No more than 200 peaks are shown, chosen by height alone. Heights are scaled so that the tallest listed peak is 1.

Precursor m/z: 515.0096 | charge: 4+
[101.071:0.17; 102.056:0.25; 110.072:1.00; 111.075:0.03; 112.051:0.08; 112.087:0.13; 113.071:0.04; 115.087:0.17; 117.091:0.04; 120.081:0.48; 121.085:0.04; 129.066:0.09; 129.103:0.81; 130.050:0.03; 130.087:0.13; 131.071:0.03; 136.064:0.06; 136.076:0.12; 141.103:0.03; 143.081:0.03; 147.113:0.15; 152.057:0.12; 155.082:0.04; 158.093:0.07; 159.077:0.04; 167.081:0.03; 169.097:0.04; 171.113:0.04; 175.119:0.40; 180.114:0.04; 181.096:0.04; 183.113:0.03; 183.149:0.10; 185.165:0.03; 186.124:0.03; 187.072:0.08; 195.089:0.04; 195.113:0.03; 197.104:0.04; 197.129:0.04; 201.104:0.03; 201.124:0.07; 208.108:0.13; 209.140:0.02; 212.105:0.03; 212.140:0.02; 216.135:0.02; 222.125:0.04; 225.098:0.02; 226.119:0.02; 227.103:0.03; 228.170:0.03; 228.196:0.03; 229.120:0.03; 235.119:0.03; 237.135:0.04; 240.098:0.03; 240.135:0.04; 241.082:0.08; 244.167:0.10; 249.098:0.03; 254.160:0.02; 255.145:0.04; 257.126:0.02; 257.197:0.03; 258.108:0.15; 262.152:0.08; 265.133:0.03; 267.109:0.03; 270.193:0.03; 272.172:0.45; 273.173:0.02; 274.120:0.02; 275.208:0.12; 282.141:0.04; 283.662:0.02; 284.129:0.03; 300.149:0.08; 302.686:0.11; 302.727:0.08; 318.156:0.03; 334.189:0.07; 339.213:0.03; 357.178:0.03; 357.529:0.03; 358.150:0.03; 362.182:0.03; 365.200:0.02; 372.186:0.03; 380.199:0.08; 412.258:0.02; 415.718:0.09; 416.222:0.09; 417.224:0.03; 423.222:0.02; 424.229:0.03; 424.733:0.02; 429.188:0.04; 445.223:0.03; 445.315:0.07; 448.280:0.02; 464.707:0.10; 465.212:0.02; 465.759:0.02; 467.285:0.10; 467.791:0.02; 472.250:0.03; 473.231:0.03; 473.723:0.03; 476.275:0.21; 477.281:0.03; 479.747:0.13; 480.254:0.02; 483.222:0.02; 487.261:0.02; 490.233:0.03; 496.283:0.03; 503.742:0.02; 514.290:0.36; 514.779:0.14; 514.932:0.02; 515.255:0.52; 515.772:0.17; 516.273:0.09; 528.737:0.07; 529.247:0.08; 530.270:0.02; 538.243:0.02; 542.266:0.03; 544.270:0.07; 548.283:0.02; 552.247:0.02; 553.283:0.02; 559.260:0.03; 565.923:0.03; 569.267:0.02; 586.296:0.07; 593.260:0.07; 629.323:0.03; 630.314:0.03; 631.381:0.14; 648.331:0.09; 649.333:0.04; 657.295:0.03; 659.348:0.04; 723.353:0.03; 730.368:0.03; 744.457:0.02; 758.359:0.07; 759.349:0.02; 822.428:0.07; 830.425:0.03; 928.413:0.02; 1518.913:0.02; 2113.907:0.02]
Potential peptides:
* RLS[+79.9663]HPEGAQEQIDAAVKK, secure
Molecular formula: C84H142N27O31P
Mass error: -0.5 ppm
Backbone bonds with an ion: 10 of 17
Source protein: Phosphoacetylglucosamine mutase (NCU07458, Q7SD48)
Taxon: Neurospora crassa
Order taken from the database: R1-L2, S3-G7, D13-A14, A15-V16
Labelled peaks: 101.071: imm(Q), 102.056: imm(E), 110.072: imm(H), 111.075: imm(H) isotope, 112.087: imm(R-NH3), 129.103: y_1-H2O, 130.087: y_1-NH3, 147.113: y_1, 240.098: int(EGA-H2O), 257.126: int(GAQ), 257.197: y_2-H2O, 258.108: int(EGA), 270.193: b_2, 275.208: y_2, 339.213: b_3-H3PO4, 357.178: int(QID), 380.199: b_7-H3PO4++, 415.718: b_8-H3PO4++, 416.222: b_8-H3PO4++ isotope, 429.188: b_7++, 445.315: y_4, 464.707: b_8++, 465.212: b_8++ isotope, 476.275: b_4-H3PO4, 477.281: b_4-H3PO4 isotope, 479.747: b_9-H3PO4++, 483.222: int(PEGAQ), 528.737: b_9++, 538.243: b_14+++, 544.270: b_10-H3PO4++, 593.260: b_10++, 631.381: y_6, 657.295: b_11++, 744.457: y_7, 830.425: b_8-H3PO4, 928.413: b_8

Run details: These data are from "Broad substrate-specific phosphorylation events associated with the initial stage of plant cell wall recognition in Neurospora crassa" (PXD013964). Source organism: Neurospora crassa. Conditions of this sample: strain: FGSC 2489; genotype: wild type; medium: Vogel's salts, pre-grown on 2% sucrose; treatment: D-glucose; dose: 2 mM; time: 2 minute; extract: IMAC phosphopeptide enrichment. The proteins underwent trypsin digestion. Measured on Q Exactive.